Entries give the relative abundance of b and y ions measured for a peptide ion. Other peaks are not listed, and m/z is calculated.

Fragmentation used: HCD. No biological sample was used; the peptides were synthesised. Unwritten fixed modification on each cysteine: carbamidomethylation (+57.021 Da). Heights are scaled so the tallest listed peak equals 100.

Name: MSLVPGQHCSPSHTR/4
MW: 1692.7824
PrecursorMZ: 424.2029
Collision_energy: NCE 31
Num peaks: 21
175.119 4 y1+
207.116 2 y3++
219.080 5 b2+
276.167 4 y2+
299.159 4 y5++
332.164 1 b3+
413.226 4 y3+
421.860 46 y11+++
422.690 3 y7++
454.883 1 y12+++
491.220 13 y8++
528.285 1 b5+
555.249 1 y9++
583.760 20 y10++
597.310 25 y5+
632.286 100 y11++
681.820 11 y12++
684.342 20 y6+
844.373 16 y7+
981.432 8 y8+
1166.512 1 y10+

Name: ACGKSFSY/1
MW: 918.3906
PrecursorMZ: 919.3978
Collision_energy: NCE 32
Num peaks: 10
232.075 97 b2+
269.113 17 y2+
289.096 48 b3+
417.191 46 b4+
504.223 100 b5+
631.309 22 y5+
651.292 64 b6+
688.330 54 y6+
738.324 41 b7+
848.361 18 y7+

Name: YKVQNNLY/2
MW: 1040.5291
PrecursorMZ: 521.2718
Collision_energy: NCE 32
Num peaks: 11
182.081 100 y1+
292.166 23 b2+
295.165 16 y2+
374.193 18 b6++
391.234 9 b3+
430.735 9 b7++
519.293 9 b4+
633.336 15 b5+
747.378 50 b6+
860.462 16 b7+
878.473 4 y7+

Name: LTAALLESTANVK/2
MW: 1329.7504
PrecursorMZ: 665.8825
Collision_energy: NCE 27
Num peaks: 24
147.113 7 y1+
215.139 22 b2+
246.181 4 y2+
286.176 14 b3+
357.213 45 b4+
360.224 9 y3+
431.261 8 y4+
470.297 31 b5+
487.779 2 y9++
523.298 1 y10++
532.309 10 y5+
558.817 4 y11++
583.381 7 b6+
609.340 3 y12++
619.341 38 y6+
712.424 4 b7+
748.384 77 y7+
861.468 100 y8+
971.541 1 b10+
974.552 49 y9+
1045.589 27 y10+
1116.626 39 y11+
1184.652 2 b12+
1217.674 5 y12+

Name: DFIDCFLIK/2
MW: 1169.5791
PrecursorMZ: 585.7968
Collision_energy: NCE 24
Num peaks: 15
147.113 15 y1+
260.197 10 y2+
263.103 84 b2+
373.281 4 y3+
376.187 11 b3+
454.749 27 y7++
491.214 2 b4+
520.349 4 y4+
528.283 4 y8++
680.380 18 y5+
795.407 100 y6+
798.313 3 b6+
908.491 92 y7+
911.397 4 b7+
1024.481 2 b8+

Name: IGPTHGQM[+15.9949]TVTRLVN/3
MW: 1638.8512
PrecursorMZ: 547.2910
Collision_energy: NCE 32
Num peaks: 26
133.061 20 y1+
171.113 23 b2+
232.129 1 y2+
346.180 2 b7++
419.697 5 b8++
470.221 3 b9++
501.314 5 y4+
506.272 3 b5+
563.294 5 b6+
602.362 46 y5+
636.330 25 y11++
648.330 19 b12++
686.854 4 y12++
691.352 8 b7+
701.430 24 y6+
704.872 8 b13++
735.380 31 y13++
754.406 6 b14++
763.891 100 y14++
802.478 20 y7+
838.388 2 b8+
939.435 2 b9+
949.514 4 y8+
1077.572 2 y9+
1134.594 12 y10+
1271.652 1 y11+